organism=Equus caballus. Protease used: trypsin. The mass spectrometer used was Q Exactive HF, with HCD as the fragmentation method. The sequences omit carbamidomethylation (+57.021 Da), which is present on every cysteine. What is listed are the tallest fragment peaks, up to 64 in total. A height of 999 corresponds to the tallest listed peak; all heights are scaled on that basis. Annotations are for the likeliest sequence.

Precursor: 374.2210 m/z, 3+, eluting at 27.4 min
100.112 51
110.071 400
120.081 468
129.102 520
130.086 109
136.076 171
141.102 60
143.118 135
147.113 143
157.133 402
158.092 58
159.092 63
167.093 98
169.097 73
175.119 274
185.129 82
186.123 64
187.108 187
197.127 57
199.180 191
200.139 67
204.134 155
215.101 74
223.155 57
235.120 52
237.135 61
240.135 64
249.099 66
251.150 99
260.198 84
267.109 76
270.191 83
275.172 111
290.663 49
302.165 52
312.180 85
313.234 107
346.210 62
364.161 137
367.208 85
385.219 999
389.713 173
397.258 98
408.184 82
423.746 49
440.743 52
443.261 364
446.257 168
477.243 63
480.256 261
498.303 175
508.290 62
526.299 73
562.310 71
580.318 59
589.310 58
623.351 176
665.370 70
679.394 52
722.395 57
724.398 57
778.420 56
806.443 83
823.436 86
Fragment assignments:
ion	m/z
b3	385.219
y1-H2O	129.102
immonium H	110.071
y5	623.351
b4	498.303
y1	147.113
internal-PEH	364.161
y1-NH3	130.086
y3	397.258
y5(2+)	312.180
b3-H2O	367.208
y2	260.198
b2	270.191
y4	526.299
internal-LPEH	477.243
y4-H2O	508.290
b6	724.398
Best match: RLDLPEHLK
Match confidence: 0.99
Molecular formula: C50H85N15O14
Calculated mass: 1119.6400 Da
Precursor mass error: +1.0 ppm
Share of listed intensity explained: 39%
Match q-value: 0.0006
Observed mass: 1119.641 Da
Order not shown by the fragments: R1-L2